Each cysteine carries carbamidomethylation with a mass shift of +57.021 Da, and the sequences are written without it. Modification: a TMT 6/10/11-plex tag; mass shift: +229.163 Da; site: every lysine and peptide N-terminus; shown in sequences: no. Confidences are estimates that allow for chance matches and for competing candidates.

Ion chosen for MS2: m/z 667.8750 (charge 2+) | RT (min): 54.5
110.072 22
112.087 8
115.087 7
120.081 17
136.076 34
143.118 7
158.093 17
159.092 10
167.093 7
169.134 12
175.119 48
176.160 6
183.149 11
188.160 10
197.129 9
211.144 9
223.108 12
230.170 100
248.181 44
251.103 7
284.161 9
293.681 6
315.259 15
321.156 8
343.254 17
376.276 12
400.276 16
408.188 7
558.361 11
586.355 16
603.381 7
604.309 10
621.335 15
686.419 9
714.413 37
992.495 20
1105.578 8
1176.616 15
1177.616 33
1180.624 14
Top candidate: LGWQPVSYR
Assignment confidence: near certain
Competing matches: none
Elemental formula: C60[13C]4H96N15[15N]O15
Calculated monoisotopic mass: 1333.7346 Da
Intensity explained: 66%
Backbone bonds with an ion: 5 of 8
Taxon: Synechococcus elongatus
Matched peaks:
- 230.170: whole tag
- 175.119: y1
- 714.413: b4
- 136.076: imm Y
- 992.495: y8
- 343.254: b1
- 158.093: y1-NH3
- 586.355: b3
- 400.276: b2
- 621.335: y5
- 315.259: a1
- 223.108: int(SY-CO)
- 169.134: int(PV-CO)
- 558.361: a3
- 159.092: imm W
- 604.309: y5-NH3
- 284.161: int(PVS)
- 686.419: a4
- 197.129: int(PV)
- 112.087: imm R-NH3
- 321.156: y2-NH3
- 251.103: int(SY)
- 408.188: y3-NH3

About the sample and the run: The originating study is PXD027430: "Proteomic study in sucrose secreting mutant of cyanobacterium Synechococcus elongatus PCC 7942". The origin of the sample is Synechococcus elongatus PCC 7942 = FACHB-805. Digestion was done with trypsin. Instrument of acquisition: Q Exactive HF.